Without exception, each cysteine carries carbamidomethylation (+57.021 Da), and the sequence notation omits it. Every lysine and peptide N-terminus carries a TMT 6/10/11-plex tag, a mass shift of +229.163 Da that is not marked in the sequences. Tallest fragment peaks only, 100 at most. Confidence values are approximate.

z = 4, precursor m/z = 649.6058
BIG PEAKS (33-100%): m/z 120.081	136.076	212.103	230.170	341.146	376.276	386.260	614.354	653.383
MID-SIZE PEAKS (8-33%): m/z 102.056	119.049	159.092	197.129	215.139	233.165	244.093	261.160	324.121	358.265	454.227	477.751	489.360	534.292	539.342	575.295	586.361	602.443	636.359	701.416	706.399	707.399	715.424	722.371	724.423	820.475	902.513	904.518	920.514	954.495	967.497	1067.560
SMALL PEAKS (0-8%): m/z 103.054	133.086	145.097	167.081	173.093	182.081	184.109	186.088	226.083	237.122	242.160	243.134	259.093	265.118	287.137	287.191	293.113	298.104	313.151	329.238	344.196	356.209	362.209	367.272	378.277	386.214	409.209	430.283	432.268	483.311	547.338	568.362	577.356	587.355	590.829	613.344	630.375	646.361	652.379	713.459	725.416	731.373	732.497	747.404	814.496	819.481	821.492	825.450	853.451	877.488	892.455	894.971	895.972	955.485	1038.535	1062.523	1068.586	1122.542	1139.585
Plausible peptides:
1. GVPM[Oxidation]PNELIFITANEANYK (possible, 60%)
2. GVPMP[Oxidation]NELIFITANEANYK (possible, 40%)
From protein: Alpha-2-macroglobulin (A2M, A0ABI7YCN6); Residues: 365-383; Precursor neutral mass: 2594.394 Da
Marked peaks, taking the likeliest candidate: 376.28 is y(1), 120.08 is Imm-F, 136.08 is Imm-Y, 386.26 is b(2), 230.17 is whole tag, 341.15 is int(PNE), 653.38 is y(3), 539.34 is y(2), 707.40 is y(4)-NH3, 724.42 is y(4), 102.06 is Imm-E, 358.27 is a(2), 454.23 is int(PNEL), 636.36 is y(3)-NH3, 967.50 is y(6), 344.20 is int(FIT-H2O), 1038.54 is y(7), 1139.59 is y(8), 483.31 is b(3), 853.45 is y(5), 287.19 is b(1), 1122.54 is y(8)-NH3, 362.21 is int(FIT), 287.14 is int(TAN)
Likely also present: VTFELTYEELLK/3 at m/z 648.38, with 430.28 is b(2), 489.36 is y(2), 577.36 is b(3), 602.44 is y(3), 706.40 is b(4), 819.48 is b(5)

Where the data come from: Source species: Felis catus. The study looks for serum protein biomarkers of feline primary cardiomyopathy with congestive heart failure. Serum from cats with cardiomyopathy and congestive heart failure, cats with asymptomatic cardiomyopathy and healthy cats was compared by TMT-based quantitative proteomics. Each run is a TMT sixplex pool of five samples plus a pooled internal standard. Experimental condition: material: serum. Digestion: trypsin. Data were collected on Q Exactive.